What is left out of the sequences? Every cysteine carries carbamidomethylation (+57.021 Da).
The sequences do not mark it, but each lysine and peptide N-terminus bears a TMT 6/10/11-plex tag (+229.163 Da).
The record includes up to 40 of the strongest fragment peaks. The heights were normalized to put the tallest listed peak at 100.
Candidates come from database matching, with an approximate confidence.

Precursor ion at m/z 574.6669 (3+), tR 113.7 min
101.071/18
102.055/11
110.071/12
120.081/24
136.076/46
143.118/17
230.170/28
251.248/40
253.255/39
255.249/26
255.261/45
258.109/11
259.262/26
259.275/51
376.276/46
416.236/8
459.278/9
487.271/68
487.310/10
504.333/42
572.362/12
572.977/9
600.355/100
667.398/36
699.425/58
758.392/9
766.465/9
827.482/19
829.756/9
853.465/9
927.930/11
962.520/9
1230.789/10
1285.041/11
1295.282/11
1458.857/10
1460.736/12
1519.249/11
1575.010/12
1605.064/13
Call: EGALVQEVYQK
Posterior probability: 0.99
PTMs: only the fixed ones
Elemental formula: C72[13C]8H130N16[15N]2O23
Calculated mass: 1720.9765 Da
Backbone bonds with an ion: 9 of 10
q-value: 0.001
From protein: Alpha-mannosidase (MGAL_10B028265, A0A8B6FCA2)
Residues: 560-570
Precursor neutral mass: 1720.979 Da
Ions assigned:
y1	376.276
y2	504.333
y3	667.398
y4	766.465
b2	416.236
b3	487.271
b4	600.355
b5	699.425
b6	827.482
y2-NH3	487.310
a3	459.278
a4	572.362
int. QE	258.109
imm(Q)	101.071
imm(E)	102.055
imm(Y)	136.076
intact tag	230.170

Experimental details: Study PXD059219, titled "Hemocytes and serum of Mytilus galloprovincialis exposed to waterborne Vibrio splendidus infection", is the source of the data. The sample is from Mytilus galloprovincialis. Sample conditions: run type: fraction series; material: hemocytes; tmt mix: 5 control and 5 Vibrio splendidus infected pools; fraction: high pH fraction 4. The protease used was trypsin. The data come from LTQ Orbitrap Elite.